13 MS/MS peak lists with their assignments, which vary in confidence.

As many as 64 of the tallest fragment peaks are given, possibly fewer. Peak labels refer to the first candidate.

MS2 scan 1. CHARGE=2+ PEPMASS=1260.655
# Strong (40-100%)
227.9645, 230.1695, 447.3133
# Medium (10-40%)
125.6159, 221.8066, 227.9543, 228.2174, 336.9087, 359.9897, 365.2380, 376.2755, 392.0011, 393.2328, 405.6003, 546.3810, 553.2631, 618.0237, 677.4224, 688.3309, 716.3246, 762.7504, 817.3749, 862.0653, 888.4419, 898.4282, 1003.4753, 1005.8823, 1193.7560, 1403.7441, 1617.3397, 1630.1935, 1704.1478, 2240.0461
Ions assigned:
* 376.2755 = y1+
* 447.3133 = y2+
* 546.3810 = y3+
* 677.4224 = y4+
* 1403.7441 = y12+
* 393.2328 = b1+
* 553.2631 = b2+
* 716.3246 = b3+
* 817.3749 = b4+
* 1003.4753 = b6+
* 898.4282 = b5-H2O+
* 365.2380 = a1+
* 688.3309 = a3+
* 230.1695 = whole tag
Top hit: (tmt)-YC(cam)YTVSIGGQNVAEAMVAK(tmt) with an M+1 precursor (99%)
Cleavages seen: 10 of 18

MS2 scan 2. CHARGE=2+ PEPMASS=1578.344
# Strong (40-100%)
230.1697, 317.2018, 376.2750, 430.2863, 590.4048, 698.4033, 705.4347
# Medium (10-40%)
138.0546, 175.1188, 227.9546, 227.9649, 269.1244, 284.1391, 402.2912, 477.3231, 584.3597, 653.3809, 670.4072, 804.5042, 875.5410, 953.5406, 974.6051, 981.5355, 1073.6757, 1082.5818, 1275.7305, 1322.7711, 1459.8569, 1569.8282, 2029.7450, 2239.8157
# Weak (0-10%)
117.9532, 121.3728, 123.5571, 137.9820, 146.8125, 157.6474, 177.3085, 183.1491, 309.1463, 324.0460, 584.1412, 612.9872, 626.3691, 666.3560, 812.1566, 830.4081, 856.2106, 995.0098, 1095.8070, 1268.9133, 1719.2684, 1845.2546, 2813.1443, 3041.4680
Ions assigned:
* 376.2750 = y1+
* 477.3231 = y2+
* 590.4048 = y3+
* 705.4347 = y4+
* 804.5042 = y5+
* 875.5410 = y6+
* 974.6051 = y7+
* 1073.6757 = y8+
* 1275.7305 = y10+
* 1459.8569 = y12+
* 317.2018 = b1+
* 430.2863 = b2+
* 584.3597 = b4+
* 698.4033 = b5+
* 981.5355 = b7+
* 1082.5818 = b8+
* 402.2912 = a2+
* 670.4072 = a5+
* 953.5406 = a7+
* 269.1244 = internal PGN
* 284.1391 = internal PW
* 230.1697 = whole tag
Top hit: (tmt)-SLPGNPWTQNNQEAISDVVAVDLTK(tmt) with an M+1 precursor (95%)
Cleavages seen: 16 of 24

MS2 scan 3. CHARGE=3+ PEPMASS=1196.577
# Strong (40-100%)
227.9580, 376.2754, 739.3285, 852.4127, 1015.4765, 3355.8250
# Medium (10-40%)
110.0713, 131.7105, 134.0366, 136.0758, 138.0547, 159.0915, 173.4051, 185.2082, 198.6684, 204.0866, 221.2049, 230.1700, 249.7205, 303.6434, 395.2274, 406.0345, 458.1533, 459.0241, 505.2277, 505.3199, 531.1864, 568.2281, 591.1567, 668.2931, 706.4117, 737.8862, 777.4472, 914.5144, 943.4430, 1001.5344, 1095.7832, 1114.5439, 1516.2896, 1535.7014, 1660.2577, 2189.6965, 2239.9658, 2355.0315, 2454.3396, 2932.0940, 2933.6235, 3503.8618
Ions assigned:
* 376.2754 = y1+
* 706.4117 = y4+
* 777.4472 = y5+
* 914.5144 = y6+
* 1001.5344 = y7+
* 505.2277 = b2+
* 668.2931 = b3+
* 739.3285 = b4+
* 852.4127 = b5+
* 1015.4765 = b6+
* 1114.5439 = b7+
* 531.1864 = internal DDNW
* 110.0713 = imm H
* 136.0758 = imm Y
* 159.0915 = imm W
* 230.1700 = whole tag
Top hit: (tmt)-C(cam)DYALYVGASDDNWAQVNELASHAC(cam)GLK(tmt) with an M+2 precursor (80%); else anything else (20%)

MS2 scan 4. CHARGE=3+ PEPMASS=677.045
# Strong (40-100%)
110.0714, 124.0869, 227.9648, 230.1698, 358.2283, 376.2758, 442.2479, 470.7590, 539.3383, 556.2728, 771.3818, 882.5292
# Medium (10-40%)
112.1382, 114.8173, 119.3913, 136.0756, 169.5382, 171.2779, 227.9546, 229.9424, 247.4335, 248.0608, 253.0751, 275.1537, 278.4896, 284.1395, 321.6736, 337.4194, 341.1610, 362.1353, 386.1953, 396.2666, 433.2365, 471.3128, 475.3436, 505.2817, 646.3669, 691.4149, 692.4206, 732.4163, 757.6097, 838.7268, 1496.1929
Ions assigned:
* 376.2758 = y1+
* 475.3436 = y2+
* 691.4149 = y4+
* 505.2817 = b3+
* 321.6736 = b4++
* 771.3818 = b5+
* 386.1953 = b5++
* 556.2728 = b8++
* 341.1610 = internal PWG
* 110.0714 = imm H
* 230.1698 = whole tag
* 692.4206 = y4+ 13C
Top hit: (tmt)-STSHEPWGIISEVK(tmt) with an M+1 precursor (99%)
Cleavages seen: 7 of 13

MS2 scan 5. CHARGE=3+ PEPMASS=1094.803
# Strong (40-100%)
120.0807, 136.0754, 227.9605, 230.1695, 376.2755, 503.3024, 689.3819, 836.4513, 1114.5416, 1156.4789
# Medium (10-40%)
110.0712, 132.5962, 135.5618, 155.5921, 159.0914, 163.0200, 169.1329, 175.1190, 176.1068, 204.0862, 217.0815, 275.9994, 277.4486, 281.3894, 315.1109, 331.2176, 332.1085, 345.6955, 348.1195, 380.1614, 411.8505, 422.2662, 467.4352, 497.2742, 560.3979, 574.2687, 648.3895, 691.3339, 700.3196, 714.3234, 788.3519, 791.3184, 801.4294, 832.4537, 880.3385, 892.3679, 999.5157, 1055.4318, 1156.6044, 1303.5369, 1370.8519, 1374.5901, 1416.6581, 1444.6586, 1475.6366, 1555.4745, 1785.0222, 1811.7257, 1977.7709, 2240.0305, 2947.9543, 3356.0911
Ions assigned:
* 175.1190 = y1+
* 574.2687 = y6+
* 791.3184 = y8+
* 892.3679 = y9+
* 1055.4318 = y10+
* 1156.4789 = y11+
* 1303.5369 = y12+
* 1374.5901 = y13+
* 1475.6366 = y14+
* 331.2176 = b1+
* 503.3024 = b3+
* 689.3819 = b4+
* 836.4513 = b5+
* 999.5157 = b6+
* 1114.5416 = b7+
* 1444.6586 = b10+
* 1416.6581 = a10+
* 217.0815 = internal SE
* 332.1085 = internal DSE
* 120.0807 = imm F
* 136.0754 = imm Y
* 159.0914 = imm W
* 230.1695 = whole tag
Top hit: (tmt)-TTAWFYDSENMAC(cam)TAFTYTGC(cam)GGNGNR with an M+1 precursor (99%)
Cleavages seen: 16 of 26

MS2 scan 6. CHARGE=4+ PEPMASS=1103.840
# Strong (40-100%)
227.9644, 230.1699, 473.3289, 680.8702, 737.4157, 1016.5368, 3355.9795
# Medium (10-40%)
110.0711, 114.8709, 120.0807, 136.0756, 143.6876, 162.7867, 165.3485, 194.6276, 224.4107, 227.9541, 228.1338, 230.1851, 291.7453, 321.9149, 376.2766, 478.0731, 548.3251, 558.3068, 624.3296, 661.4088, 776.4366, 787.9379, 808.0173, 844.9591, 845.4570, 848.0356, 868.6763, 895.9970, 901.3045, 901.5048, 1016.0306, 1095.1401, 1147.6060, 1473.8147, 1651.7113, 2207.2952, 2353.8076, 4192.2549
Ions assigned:
* 376.2766 = y1+
* 548.3251 = y3+
* 661.4088 = y4+
* 776.4366 = y5+
* 624.3296 = b7++
* 680.8702 = b8++
* 1473.8147 = b9+
* 737.4157 = b9++
* 787.9379 = b10++
* 844.9591 = b11++
* 901.5048 = b12++
* 1016.0306 = b14++
* 120.0807 = imm F
* 136.0756 = imm Y
* 230.1699 = whole tag
* 845.4570 = b11++ 13C
* 1016.5368 = b14++ 13C
Top hit: (tmt)-K(tmt)TDGEEELITNLNDVYNLGTFAQIQELQDLGDK(tmt) with an M+1 precursor (50%); else (tmt)-K(tmt)TDGEEELITNLNDVYNLGTFAQIQELQ(deam)DLGDK(tmt) (25%); else (tmt)-K(tmt)TDGEEELITNLN(deam)DVYNLGTFAQIQELQDLGDK(tmt) (10%); else anything else (15%)
Either deamidation, or the instrument picked a heavier isotope.

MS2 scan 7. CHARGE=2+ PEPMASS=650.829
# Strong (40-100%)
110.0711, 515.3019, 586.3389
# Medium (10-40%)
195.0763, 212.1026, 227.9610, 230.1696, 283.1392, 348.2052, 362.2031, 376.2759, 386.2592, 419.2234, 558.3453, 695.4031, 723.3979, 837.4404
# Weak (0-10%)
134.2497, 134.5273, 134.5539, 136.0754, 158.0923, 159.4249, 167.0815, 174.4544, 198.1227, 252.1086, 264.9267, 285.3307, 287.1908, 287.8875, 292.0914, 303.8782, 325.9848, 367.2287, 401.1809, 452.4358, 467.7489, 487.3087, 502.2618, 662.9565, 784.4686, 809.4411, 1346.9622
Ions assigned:
* 287.1908 = b1+
* 386.2592 = b2+
* 515.3019 = b3+
* 586.3389 = b4+
* 723.3979 = b5+
* 362.2031 = b5++
* 837.4404 = b6+
* 419.2234 = b6++
* 467.7489 = b7++
* 487.3087 = a3+
* 558.3453 = a4+
* 695.4031 = a5+
* 809.4411 = a6+
* 212.1026 = internal NP
* 252.1086 = internal HN
* 283.1392 = internal PNA
* 110.0711 = imm H
* 136.0754 = imm Y
* 230.1696 = whole tag
Top hit: (tmt)-GVEAHNPNAY (98%)
Cleavages seen: 7 of 9

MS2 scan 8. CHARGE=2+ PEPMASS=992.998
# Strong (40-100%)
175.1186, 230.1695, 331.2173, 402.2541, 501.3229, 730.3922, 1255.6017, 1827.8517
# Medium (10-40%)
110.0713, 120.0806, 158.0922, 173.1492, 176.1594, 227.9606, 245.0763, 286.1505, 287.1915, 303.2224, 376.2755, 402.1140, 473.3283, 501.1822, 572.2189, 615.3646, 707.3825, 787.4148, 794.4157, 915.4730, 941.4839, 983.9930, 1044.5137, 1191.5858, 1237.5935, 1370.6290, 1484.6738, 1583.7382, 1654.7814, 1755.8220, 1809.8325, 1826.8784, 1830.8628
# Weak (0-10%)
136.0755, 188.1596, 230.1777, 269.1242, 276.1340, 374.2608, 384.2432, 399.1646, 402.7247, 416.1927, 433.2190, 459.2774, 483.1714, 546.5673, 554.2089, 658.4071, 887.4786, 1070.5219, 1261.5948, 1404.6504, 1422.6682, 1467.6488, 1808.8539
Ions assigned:
* 175.1186 = y1+
* 707.3825 = y6+
* 794.4157 = y7+
* 941.4839 = y8+
* 1070.5219 = y9+
* 1255.6017 = y11+
* 1370.6290 = y12+
* 1484.6738 = y13+
* 1583.7382 = y14+
* 1654.7814 = y15+
* 331.2173 = b1+
* 402.2541 = b2+
* 501.3229 = b3+
* 615.3646 = b4+
* 730.3922 = b5+
* 787.4148 = b6+
* 915.4730 = b7+
* 1044.5137 = b8+
* 1191.5858 = b9+
* 1422.6682 = b12+
* 158.0922 = y1-NH3+
* 286.1505 = y2-NH3+
* 433.2190 = y3-NH3+
* 1237.5935 = y11-H2O+
* 1467.6488 = y13-NH3+
* 384.2432 = b2-H2O+
* 1261.5948 = b10-NH3+
* 1404.6504 = b12-H2O+
* 303.2224 = a1+
* 374.2608 = a2+
* 473.3283 = a3+
* 887.4786 = a7+
* 983.9930 = parent-H2O++
* 276.1340 = internal FQ
* 120.0806 = imm F
* 230.1695 = whole tag
Top hit: (tmt)-TAVNDGQEFSGSIFQR (99%)
Cleavages seen: 12 of 15

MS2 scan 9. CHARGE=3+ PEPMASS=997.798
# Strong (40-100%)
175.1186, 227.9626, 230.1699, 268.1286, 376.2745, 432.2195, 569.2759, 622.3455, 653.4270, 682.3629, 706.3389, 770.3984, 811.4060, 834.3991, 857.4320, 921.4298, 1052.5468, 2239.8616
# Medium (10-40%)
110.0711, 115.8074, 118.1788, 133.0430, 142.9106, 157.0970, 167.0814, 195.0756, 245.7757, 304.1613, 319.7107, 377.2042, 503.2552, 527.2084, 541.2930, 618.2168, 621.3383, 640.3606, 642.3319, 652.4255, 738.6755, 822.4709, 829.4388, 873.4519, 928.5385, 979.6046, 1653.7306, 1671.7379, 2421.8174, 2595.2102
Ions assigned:
* 175.1186 = y1+
* 304.1613 = y2+
* 432.2195 = y3+
* 569.2759 = y4+
* 682.3629 = y5+
* 811.4060 = y6+
* 1052.5468 = y8+
* 1671.7379 = y13+
* 377.2042 = b1+
* 706.3389 = b4+
* 834.3991 = b5+
* 921.4298 = b6+
* 1653.7306 = y13-H2O+
* 541.2930 = b3-CH4SO+
* 770.3984 = b5-CH4SO+
* 857.4320 = b6-CH4SO+
* 110.0711 = imm H
* 133.0430 = imm C(cam)
* 230.1699 = whole tag
Top hit: (tmt)-M(ox)NNTQSPSTINDC(cam)ETQLELHQER with an M+1 precursor (99%)
Cleavages seen: 12 of 22

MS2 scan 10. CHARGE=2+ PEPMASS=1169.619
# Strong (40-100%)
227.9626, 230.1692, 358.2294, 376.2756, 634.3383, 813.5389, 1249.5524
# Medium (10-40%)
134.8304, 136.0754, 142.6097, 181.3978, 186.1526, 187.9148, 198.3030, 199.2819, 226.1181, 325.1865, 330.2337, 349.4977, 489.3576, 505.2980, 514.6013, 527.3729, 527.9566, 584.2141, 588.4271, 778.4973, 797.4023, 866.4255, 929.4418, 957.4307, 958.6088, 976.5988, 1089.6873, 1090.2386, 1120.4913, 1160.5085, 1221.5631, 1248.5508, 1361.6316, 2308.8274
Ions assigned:
* 376.2756 = y1+
* 489.3576 = y2+
* 588.4271 = y3+
* 813.5389 = y5+
* 976.5988 = y6+
* 1089.6873 = y7+
* 358.2294 = b1+
* 505.2980 = b2+
* 634.3383 = b3+
* 797.4023 = b4+
* 957.4307 = b5+
* 1120.4913 = b6+
* 1248.5508 = b7+
* 1361.6316 = b8+
* 330.2337 = a1+
* 929.4418 = a5+
* 226.1181 = internal PQ
* 325.1865 = internal PQV
* 136.0754 = imm Y
* 230.1692 = whole tag
* 1249.5524 = b7+ 13C
Top hit: (tmt)-QFEYC(cam)YQLYPQVLK(tmt) with an M+1 precursor (99%)
Cleavages seen: 12 of 13

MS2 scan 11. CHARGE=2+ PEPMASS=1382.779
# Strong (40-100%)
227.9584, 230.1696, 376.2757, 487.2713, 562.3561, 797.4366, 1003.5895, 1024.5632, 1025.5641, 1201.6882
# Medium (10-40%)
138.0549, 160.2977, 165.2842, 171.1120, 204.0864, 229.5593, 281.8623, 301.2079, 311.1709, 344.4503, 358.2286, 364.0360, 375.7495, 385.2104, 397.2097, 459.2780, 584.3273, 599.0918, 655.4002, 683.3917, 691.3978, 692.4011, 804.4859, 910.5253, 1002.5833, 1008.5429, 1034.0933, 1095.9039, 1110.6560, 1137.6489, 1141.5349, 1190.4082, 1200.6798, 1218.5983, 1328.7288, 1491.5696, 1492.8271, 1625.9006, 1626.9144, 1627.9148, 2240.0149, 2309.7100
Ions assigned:
* 376.2757 = y1+
* 562.3561 = y2+
* 691.3978 = y3+
* 804.4859 = y4+
* 1002.5833 = y6+
* 1200.6798 = y8+
* 1625.9006 = y13+
* 301.2079 = b1+
* 358.2286 = b2+
* 487.2713 = b3+
* 584.3273 = b4+
* 683.3917 = b5+
* 797.4366 = b6+
* 910.5253 = b7+
* 1024.5632 = b8+
* 1137.6489 = b9+
* 459.2780 = a3+
* 655.4002 = a5+
* 311.1709 = internal PVN
* 397.2097 = internal PTPT
* 230.1696 = whole tag
* 692.4011 = y3+ 13C
* 1003.5895 = y6+ 13C
* 1025.5641 = b8+ 13C
* 1201.6882 = y8+ 13C
* 1626.9144 = y13+ 13C
* 1627.9148 = y13+ 13C2
Top hit: (tmt)-AGEPVNLNIPISGAPTPTIEWK(tmt) with an M+2 precursor (99%)
Cleavages seen: 15 of 21

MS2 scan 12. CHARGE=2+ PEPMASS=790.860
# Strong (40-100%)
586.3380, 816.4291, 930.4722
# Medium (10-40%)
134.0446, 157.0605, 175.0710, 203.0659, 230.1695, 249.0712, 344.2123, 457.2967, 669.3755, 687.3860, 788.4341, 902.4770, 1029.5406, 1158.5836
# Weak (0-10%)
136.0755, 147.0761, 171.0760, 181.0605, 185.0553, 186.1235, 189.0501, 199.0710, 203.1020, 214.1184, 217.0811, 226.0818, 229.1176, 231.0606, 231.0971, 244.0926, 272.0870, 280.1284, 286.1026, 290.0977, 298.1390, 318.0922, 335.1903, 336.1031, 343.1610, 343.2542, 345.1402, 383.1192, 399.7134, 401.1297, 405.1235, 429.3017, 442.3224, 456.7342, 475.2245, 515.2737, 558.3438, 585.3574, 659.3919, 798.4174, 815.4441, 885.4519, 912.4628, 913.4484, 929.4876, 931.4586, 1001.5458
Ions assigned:
* 134.0446 = y1+
* 249.0712 = y2+
* 336.1031 = y3+
* 344.2123 = b1+
* 457.2967 = b2+
* 586.3380 = b3+
* 687.3860 = b4+
* 816.4291 = b5+
* 930.4722 = b6+
* 1029.5406 = b7+
* 1158.5836 = b8+
* 231.0606 = y2-H2O+
* 318.0922 = y3-H2O+
* 405.1235 = y4-H2O+
* 669.3755 = b4-H2O+
* 798.4174 = b5-H2O+
* 912.4628 = b6-H2O+
* 913.4484 = b6-NH3+
* 429.3017 = a2+
* 558.3438 = a3+
* 659.3919 = a4+
* 788.4341 = a5+
* 902.4770 = a6+
* 1001.5458 = a7+
* 147.0761 = internal SS-CO
* 157.0605 = internal SS-H2O
* 175.0710 = internal SS
* 185.0553 = internal SD-H2O
* 186.1235 = internal NV-CO
* 199.0710 = internal ES-H2O
* 203.0659 = internal SD
* 203.1020 = internal Q(deam)T-CO
* 214.1184 = internal NV
* 217.0811 = internal ES
* 226.0818 = internal EN-H2O
* 229.1176 = internal VE
* 231.0971 = internal Q(deam)T
* 244.0926 = internal EN
* 272.0870 = internal SSD-H2O
* 290.0977 = internal SSD
* 343.1610 = internal ENV
* 345.1402 = internal TEN
* 230.1695 = whole tag
Top hit: (tmt)-NLQ(deam)TENVESSDD (99%)
Cleavages seen: 11 of 11

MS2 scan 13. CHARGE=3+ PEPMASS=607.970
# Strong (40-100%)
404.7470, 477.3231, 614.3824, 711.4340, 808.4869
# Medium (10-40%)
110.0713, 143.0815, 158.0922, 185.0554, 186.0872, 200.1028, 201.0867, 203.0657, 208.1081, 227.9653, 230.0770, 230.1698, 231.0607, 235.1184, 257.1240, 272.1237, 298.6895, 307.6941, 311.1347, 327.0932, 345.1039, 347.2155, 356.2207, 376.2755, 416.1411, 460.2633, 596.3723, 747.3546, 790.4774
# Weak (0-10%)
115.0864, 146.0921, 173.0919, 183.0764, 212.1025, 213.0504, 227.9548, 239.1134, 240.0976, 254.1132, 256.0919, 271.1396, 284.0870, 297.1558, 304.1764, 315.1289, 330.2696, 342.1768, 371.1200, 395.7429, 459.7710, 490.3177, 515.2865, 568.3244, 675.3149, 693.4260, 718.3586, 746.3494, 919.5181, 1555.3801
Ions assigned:
* 376.2755 = y1+
* 477.3231 = y2+
* 614.3824 = y3+
* 307.6941 = y3++
* 711.4340 = y4+
* 356.2207 = y4++
* 808.4869 = y5+
* 404.7470 = y5++
* 568.3244 = y8++
* 231.0607 = b2+
* 345.1039 = b3+
* 416.1411 = b4+
* 596.3723 = y3-H2O+
* 298.6895 = y3-H2O++
* 693.4260 = y4-H2O+
* 347.2155 = y4-H2O++
* 790.4774 = y5-H2O+
* 395.7429 = y5-H2O++
* 919.5181 = y6-NH3+
* 459.7710 = y6-H2O++
* 460.2633 = y6-NH3++
* 213.0504 = b2-H2O+
* 327.0932 = b3-H2O+
* 203.0657 = a2+
* 115.0864 = internal AA-CO
* 143.0815 = internal AA
* 158.0922 = internal NA-CO
* 173.0919 = internal AE-CO
* 183.0764 = internal AE-H2O
* 186.0872 = internal NA
* 200.1028 = internal AQ
* 201.0867 = internal AE
* 230.0770 = internal DN
* 235.1184 = internal PH
* 239.1134 = internal HT
* 254.1132 = internal AEA-H2O
* 257.1240 = internal QQ
* 271.1396 = internal AAQ
* 272.1237 = internal AEA
* 315.1289 = internal NAE
* 342.1768 = internal AAAQ
* 110.0713 = imm H
* 230.1698 = whole tag
Top hit: DDNAEAAAQQPPHTK(tmt) (99%)
Cleavages seen: 9 of 14

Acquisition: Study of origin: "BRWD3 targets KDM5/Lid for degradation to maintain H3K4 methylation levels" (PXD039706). Sample source (organism): Drosophila melanogaster. Recorded for this sample: material: embryos; time: 18-24 h after egg laying; extract: anti-HA immunoprecipitation; mixed conditions: BRWD3-HA IP and Oregon-R control IP, 3 replicates each. Digestion protease: trypsin. The spectra come from Orbitrap Fusion, and fragmentation was by HCD.